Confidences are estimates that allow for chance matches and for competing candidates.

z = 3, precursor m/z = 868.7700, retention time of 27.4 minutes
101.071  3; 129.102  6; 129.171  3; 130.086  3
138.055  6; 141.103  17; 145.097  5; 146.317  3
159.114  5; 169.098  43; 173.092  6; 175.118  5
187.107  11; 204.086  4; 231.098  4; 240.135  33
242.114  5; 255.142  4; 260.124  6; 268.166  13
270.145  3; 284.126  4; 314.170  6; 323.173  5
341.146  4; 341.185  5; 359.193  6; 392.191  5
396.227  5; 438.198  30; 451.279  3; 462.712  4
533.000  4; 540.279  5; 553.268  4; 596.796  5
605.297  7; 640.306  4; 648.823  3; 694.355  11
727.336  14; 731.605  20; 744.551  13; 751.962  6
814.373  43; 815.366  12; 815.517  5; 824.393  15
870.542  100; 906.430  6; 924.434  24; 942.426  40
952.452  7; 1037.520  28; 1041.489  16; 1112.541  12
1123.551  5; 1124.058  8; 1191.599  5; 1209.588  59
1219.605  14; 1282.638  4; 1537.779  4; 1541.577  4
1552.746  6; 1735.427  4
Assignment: VSATPGPADQKTEIPAVQSSSYSQR
How sure: 0.99
Competing matches: none
Mods: none
Molecular formula: C110H178N32O41
Bond coverage: 14 of 24
From protein: Centrosome-associated protein ALMS1 (ALMS1, Q8TCU4)
Position in protein: 743-767
Species: Homo sapiens
Stretches of unproven order: V1-S2, A3-T4, P5-Q10, T12-E13, Y22-Q24
Fragment ions: Imm-Q = 101.071, AT-CO internal = 145.097, a2+ = 159.114, b2-H2O+ = 169.098, AT internal = 173.092, y1+ = 175.118, b2+ = 187.107, TE internal = 231.098, b3-H2O+ = 240.135, SAT-H2O internal = 242.114, SAT internal = 260.124, PAV internal = 268.166, ATP internal = 270.145, PAD internal = 284.126, PGPA internal = 323.173, GPAD internal = 341.146, b4-H2O+ = 341.185, b4+ = 359.193, PGPAD internal = 438.198, y8-H2O++ = 462.712, PADQK internal = 540.279, y4+ = 553.268, y11++ = 605.297, y5+ = 640.306, y6+ = 727.336, y7+ = 814.373, b10-H2O+ = 906.430, b10+ = 924.434, y8+ = 942.426, y19-H2O++ = 1037.520, y9+ = 1041.489, y10+ = 1112.541, y21++ = 1123.551, y21++ isotope = 1124.058, y11+ = 1209.588, b13+ = 1282.638, y14+ = 1552.746

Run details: Sample origin: Homo sapiens. The sample: material: ejaculated spermatozoa. Protease used: trypsin. Spectra were acquired by HCD fragmentation.